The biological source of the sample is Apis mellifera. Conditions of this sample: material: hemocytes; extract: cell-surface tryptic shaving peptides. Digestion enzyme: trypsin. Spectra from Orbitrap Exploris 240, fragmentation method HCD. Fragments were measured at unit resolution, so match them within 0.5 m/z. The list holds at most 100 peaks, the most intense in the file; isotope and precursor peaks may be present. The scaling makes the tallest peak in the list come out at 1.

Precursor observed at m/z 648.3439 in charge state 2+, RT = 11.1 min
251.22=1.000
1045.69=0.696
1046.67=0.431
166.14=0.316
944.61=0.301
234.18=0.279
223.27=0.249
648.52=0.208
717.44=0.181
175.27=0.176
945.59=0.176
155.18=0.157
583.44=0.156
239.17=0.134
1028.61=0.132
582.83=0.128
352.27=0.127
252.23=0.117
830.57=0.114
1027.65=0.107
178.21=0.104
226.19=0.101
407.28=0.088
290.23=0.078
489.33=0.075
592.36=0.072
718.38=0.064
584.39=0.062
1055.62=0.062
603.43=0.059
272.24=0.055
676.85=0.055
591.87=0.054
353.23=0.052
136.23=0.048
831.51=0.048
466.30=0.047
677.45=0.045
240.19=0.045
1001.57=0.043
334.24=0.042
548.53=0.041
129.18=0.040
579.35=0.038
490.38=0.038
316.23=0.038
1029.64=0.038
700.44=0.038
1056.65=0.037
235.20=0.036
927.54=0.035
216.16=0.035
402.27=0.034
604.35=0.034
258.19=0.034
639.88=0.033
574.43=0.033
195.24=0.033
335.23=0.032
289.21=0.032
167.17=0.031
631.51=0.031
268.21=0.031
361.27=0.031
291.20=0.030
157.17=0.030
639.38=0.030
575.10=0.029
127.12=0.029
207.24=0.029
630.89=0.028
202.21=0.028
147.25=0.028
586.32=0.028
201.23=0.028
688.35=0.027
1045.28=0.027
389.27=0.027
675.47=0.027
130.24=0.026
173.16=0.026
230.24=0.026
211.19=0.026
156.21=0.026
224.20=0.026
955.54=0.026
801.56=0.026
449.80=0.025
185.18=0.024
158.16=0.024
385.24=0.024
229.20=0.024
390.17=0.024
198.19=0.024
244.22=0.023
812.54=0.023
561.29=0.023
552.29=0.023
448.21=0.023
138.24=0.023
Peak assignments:
175.27	y1 +R
289.21	y2 +N
402.27	y3 +L
489.33	y4 +S
603.43	y5 +N
717.44	y6 +N
830.57	y7 +I
944.61	y8 +N
1045.69	y9 +T
251.22	b2 +LH
352.27	b3 +T
466.30	b4 +N
579.35	b5 +I
157.17	y1-H2O
272.24	y2-NH3
700.44	y6-NH3
812.54	y7-H2O
927.54	y8-NH3
1027.65	y9-H2O
1028.61	y9-NH3
234.18	b2-NH3
334.24	b3-H2O
675.47	b6-H2O
223.27	a2
718.38	y6 iso1
831.51	y7 iso1
945.59	y8 iso1
1029.64	y9-NH3 iso1
1046.67	y9 iso1
Best candidate: LHTNINNSLNR (near certain, 99%)
PTMs: none | Calculated monoisotopic mass: 1294.6742 Da | Share of listed intensity explained: 57% | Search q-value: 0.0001 | Species: Apis mellifera | Observed mass: 1294.673 Da | Residues whose order the peaks leave open: L1-H2